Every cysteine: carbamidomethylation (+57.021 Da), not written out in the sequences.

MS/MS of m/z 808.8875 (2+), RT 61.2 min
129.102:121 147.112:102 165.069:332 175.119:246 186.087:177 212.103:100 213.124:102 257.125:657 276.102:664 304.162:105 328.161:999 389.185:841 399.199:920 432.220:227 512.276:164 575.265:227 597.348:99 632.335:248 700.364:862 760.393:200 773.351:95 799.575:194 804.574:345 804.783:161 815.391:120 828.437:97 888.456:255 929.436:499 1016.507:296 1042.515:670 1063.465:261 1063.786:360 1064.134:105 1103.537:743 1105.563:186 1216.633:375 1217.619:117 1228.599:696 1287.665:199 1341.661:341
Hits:
#1 M(+15.99)QLWLNDPNNVEK | very high, 99%
Modified residues: oxidation on M1 | Formula: C70H109N19O23S | Theoretical neutral mass: 1615.7664 Da | Intensity explained: 44% | Bond coverage: 7 of 12 | Source protein: Homeobox protein cut-like 1 (CUX1, P39880) | Precursor neutral mass: 1615.760 Da | Residues the ladder does not order: M1-Q2, P8-E12
Assigned peaks:
129.102 121 y1-18
147.112 102 y1
165.069 332 unknown
175.119 246 unknown
186.087 177 unknown
212.103 100 b2-64
213.124 102 unknown
257.125 657 unknown
276.102 664 b2
304.162 105 unknown
328.161 999 internal-NNV
389.185 841 b3
399.199 920 unknown
432.220 227 unknown
512.276 164 unknown
575.265 227 b4
597.348 99 unknown
632.335 248 unknown
700.364 862 y6
760.393 200 unknown
773.351 95 unknown
799.575 194 unknown
804.574 345 unknown
804.783 161 unknown
815.391 120 y7
828.437 97 unknown
888.456 255 unknown
929.436 499 y8
1016.507 296 unknown
1042.515 670 y9
1063.465 261 unknown
1063.786 360 unknown
1064.134 105 unknown
1103.537 743 unknown
1105.563 186 unknown
1216.633 375 unknown
1217.619 117 unknown
1228.599 696 y10
1287.665 199 unknown
1341.661 341 unknown

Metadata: The specimen is from Homo sapiens. Sample details: strain: U2OS; treatment: hydroxyurea; time: 2 h; extract: His10-SUMO-2 conjugate purification (denaturing). Digestion of the proteins employed trypsin. Fragmentation: HCD.